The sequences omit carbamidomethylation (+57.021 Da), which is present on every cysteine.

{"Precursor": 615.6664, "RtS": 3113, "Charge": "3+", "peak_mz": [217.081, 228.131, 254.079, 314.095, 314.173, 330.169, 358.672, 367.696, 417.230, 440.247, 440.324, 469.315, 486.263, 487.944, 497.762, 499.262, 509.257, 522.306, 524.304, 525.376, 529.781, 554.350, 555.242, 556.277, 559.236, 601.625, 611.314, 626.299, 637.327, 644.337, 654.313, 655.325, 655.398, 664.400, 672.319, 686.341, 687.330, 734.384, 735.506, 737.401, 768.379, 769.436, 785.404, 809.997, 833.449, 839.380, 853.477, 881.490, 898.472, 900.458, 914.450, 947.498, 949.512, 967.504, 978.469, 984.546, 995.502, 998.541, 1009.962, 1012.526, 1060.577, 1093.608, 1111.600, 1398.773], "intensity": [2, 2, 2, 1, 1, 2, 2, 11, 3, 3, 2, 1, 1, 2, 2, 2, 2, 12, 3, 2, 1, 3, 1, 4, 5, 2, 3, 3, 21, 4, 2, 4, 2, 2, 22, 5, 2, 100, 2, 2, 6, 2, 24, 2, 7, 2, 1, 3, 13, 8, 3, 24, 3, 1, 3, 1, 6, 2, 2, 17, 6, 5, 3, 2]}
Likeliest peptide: VDQSELILNVPDFVTR
Match confidence: 0.99
Modifications: none
Calculated mass: 1843.9680 Da
Matched intensity: 69%
Backbone bonds with an ion: 8 of 15
From protein: Putative porin (SAMN05444388_11364, A0A1M5UA42)
Organism: Flavobacterium johnsoniae
Peak labels:
  734.384 y6
  785.404 b7
  947.498 y8
  672.319 b6
  637.327 y5
  1012.526 b9
  522.306 y4
  367.696 y6^2
  833.449 y7
  1060.577 y9
  768.379 b7-17
  995.502 b9-17
  559.236 b5
  1111.600 b10
  417.230 y7^2
  654.313 b6-18
  1398.773 y12-17
  217.081 int(SE)

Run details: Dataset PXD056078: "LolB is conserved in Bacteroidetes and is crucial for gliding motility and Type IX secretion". This one is from Flavobacterium johnsoniae. Outer membrane fractions of Flavobacterium johnsoniae wild type and lolA1 or lolB1 deletion strains grown in rich CYE medium were compared by label-free proteomics. The aim was to see which outer membrane proteins and lipoproteins, especially gliding and Type IX secretion components, depend on LolA1 and LolB1. Digestion protease: trypsin. Tandem mass spectra were obtained on timsTOF Pro.